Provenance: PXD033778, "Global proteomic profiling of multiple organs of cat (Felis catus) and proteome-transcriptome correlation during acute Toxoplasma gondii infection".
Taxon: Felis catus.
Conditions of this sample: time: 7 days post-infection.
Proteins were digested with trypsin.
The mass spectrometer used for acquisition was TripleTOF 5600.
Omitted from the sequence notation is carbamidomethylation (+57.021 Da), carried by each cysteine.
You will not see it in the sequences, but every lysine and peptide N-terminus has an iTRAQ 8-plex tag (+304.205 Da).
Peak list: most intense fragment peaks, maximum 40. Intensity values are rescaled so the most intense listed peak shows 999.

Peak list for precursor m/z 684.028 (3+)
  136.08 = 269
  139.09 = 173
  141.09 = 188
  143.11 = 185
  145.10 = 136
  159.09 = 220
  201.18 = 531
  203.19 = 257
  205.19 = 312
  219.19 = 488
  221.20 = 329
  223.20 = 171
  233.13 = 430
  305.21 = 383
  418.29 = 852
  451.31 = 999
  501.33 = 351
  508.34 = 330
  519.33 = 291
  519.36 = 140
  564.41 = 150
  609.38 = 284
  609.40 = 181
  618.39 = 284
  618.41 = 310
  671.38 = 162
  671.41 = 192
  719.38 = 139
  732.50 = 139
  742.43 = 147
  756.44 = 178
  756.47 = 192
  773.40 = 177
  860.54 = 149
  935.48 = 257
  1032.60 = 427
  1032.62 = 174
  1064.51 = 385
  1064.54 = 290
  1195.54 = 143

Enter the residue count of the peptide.
12 residues.

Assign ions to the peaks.
451.31 y1 +K; 671.41 y3 +GY; 742.43 y4 +A; 418.29 b1 +I; 935.48 b5; 1064.51 b6 +E; 1195.54 b7 +M; 136.08 immonium Y; 159.09 immonium W; 305.21 intact tag

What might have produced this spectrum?
IWDSEEMLAGYK (near certain)

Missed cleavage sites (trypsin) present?
It has none.

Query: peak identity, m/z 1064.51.
Peak m/z 1064.51 -> b6: the first 6 residues (IWDSEE), charge 1+.

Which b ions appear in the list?
b1, b5, b6 and b7.

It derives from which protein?
Asparagine--tRNA ligase, cytoplasmic (NARS1, A0ABI7YM19), residues 517 to 528.